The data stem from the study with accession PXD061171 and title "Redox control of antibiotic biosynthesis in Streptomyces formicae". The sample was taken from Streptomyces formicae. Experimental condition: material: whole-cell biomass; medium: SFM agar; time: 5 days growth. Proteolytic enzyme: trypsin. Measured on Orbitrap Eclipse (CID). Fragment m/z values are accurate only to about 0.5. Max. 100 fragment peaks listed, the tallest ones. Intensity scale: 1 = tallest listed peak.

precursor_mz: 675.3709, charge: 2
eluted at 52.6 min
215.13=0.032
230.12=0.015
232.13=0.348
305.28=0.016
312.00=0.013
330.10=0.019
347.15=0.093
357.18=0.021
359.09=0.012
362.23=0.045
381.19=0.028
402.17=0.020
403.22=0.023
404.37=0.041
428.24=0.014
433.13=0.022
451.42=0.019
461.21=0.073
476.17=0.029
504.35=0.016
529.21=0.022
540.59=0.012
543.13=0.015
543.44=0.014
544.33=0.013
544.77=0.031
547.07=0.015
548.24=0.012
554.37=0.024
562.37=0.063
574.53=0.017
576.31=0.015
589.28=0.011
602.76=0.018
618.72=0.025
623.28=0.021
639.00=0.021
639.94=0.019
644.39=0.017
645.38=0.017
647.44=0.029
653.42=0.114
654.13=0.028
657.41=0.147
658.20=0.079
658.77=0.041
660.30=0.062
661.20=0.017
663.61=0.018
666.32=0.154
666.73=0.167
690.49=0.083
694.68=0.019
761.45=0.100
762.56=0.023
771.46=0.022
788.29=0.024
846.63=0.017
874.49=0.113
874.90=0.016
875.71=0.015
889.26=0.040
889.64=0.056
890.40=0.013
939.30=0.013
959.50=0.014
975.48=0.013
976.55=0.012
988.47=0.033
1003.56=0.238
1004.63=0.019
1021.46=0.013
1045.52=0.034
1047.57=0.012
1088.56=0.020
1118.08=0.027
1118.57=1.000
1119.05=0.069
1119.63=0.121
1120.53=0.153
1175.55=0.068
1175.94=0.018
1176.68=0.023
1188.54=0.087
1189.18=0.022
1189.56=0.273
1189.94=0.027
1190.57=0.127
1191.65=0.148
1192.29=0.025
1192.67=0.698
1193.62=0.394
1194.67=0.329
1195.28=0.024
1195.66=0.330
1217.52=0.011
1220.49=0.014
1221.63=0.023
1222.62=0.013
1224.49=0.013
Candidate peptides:
1) [TMTpro]-GVTQALEDGR: 99%
Modified residues: a TMTpro tag on the N-terminus
Elemental formula: C50[13C]7H97N15[15N]2O20
Calculated monoisotopic mass: 1348.7271 Da
Precursor mass error: +0.1 ppm
Explained intensity: 37%
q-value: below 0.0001
Protein match: Putative membrane protein (KY5_5703, A0A291QGA1)
Protein positions: 270-279
Protein's organism: Streptomyces formicae
Observed mass: 1348.727 Da
Order taken from the database: none
Assigned peaks: 215.13 [y2-NH3], 232.13 [y2], 347.15 [y3], 362.23 [b1], 461.21 [b2], 476.17 [y4], 562.37 [b3], 660.30 [y6], 661.20 [y6 isotope], 666.32 [precursor-H2O++], 690.49 [b4], 761.45 [b5], 762.56 [b5 isotope], 788.29 [y7], 874.49 [b6], 988.47 [y9], 1003.56 [b7], 1004.63 [b7 isotope], 1118.57 [b8], 1175.55 [b9]